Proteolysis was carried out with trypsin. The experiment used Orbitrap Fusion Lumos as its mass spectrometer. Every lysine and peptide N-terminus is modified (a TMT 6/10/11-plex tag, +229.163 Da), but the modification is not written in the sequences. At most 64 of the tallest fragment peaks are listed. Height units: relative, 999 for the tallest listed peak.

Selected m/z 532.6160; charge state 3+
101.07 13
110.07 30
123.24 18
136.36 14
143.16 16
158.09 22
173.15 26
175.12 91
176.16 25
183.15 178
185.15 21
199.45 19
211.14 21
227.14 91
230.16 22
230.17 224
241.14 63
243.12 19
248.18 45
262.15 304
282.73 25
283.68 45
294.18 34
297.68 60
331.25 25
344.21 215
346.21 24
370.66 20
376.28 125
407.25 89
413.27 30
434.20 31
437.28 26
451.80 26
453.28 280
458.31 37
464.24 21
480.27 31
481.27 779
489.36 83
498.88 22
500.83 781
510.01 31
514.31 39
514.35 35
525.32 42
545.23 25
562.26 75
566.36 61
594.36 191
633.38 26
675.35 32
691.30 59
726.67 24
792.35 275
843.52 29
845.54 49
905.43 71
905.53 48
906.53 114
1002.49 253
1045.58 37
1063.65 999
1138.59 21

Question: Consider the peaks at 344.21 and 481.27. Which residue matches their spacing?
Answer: The separation is 137.06, consistent with histidine (H) at residue mass 137.06.

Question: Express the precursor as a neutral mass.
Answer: Result 1594.826 Da; calc: (m/z − 1.00728) × 3.

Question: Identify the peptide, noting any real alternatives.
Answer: NHIPITEQGDSR (confident, 99%)

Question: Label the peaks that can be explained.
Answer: immonium Q = 101.07 | immonium H = 110.07 | y1-NH3 = 158.09 | y1 = 175.12 | internal-IP-CO = 183.15 | internal-IP = 211.14 | whole tag = 230.17 | b2^2 = 241.14 | y2 = 262.15 | b3^2 = 297.68 | b1 = 344.21 | b4^2 = 346.21 | y4 = 434.20 | b6^2 = 453.28 | b2-NH3 = 464.24 | b2 = 481.27 | y5-NH3 = 545.23 | y5 = 562.26 | a3 = 566.36 | b3 = 594.36 | y6 = 691.30 | y7 = 792.35 | y8 = 905.43 | y9 = 1002.49

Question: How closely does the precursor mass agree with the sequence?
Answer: The theoretical value, m/z 532.6162, yields a relative error of -0.3 ppm.